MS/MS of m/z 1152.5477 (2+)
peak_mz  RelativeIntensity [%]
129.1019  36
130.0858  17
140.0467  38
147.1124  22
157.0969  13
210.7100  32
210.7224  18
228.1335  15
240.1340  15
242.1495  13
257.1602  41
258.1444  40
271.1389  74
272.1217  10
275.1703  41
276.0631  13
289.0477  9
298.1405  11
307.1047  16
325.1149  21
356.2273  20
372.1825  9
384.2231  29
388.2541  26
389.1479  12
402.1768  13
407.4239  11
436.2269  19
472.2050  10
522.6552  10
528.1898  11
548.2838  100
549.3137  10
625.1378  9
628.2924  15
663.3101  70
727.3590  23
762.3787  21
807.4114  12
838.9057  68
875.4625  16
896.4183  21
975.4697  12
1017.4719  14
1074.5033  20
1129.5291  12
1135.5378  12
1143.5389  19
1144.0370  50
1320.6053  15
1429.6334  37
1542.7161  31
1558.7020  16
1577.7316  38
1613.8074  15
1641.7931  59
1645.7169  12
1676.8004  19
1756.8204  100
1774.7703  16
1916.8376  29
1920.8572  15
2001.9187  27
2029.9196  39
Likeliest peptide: GVNIEDVGAC[Carbamidomethyl]REELVDC[Carbamidomethyl]LQK, very high
Chemical formula: C94H158N28O35S2; Calculated mass: 2303.0886 Da; Cleavages seen: 13 of 19; Source protein: Uncharacterized protein LOC116288555 isoform X2 (LOC116288555, A0A6P8HF24); Precursor neutral mass: 2303.081 Da; Order taken from the database: G1-V2, G8-E13
Ion assignments:
| m/z | ion |
|---|---|
| 129.1019 | a2 |
| 130.0858 | y1-NH3 |
| 147.1124 | y1 |
| 157.0969 | b2 |
| 228.1335 | internal NI |
| 242.1495 | internal LQ |
| 257.1602 | y2-H2O |
| 258.1444 | y2-NH3 |
| 271.1389 | b3 |
| 272.1217 | internal DVG |
| 275.1703 | y2 |
| 276.0631 | internal DC[Carbamidomethyl] |
| 356.2273 | a4 |
| 384.2231 | b4 |
| 388.2541 | y3 |
| 389.1479 | internal DC[Carbamidomethyl]L |
| 402.1768 | internal C[Carbamidomethyl]LQ |
| 472.2050 | internal NIED |
| 548.2838 | y4 |
| 628.2924 | b6 |
| 663.3101 | y5 |
| 727.3590 | b7 |
| 762.3787 | y6 |
| 838.9057 | y14^2 |
| 875.4625 | y7 |
| 896.4183 | y15^2 |
| 1017.4719 | y17^2 |
| 1074.5033 | y18^2 |
| 1143.5389 | p-H2O^2 |
| 1144.0370 | p-NH3^2 |
| 1429.6334 | b13 |
| 1542.7161 | b14 |
| 1577.7316 | y13 |
| 1641.7931 | b15 |
| 1676.8004 | y14 |
| 1756.8204 | b16 |
| 1916.8376 | b17 |
| 1920.8572 | y16 |
| 2001.9187 | a18 |
| 2029.9196 | b18 |

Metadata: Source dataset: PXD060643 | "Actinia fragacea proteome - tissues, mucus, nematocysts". The sample originates from Actinia fragacea. Sample conditions: material: nematocysts; extract: SDT buffer protein extract, trypsin digest. Peptides were produced with trypsin as the protease. Acquisition was done on Q Exactive HF.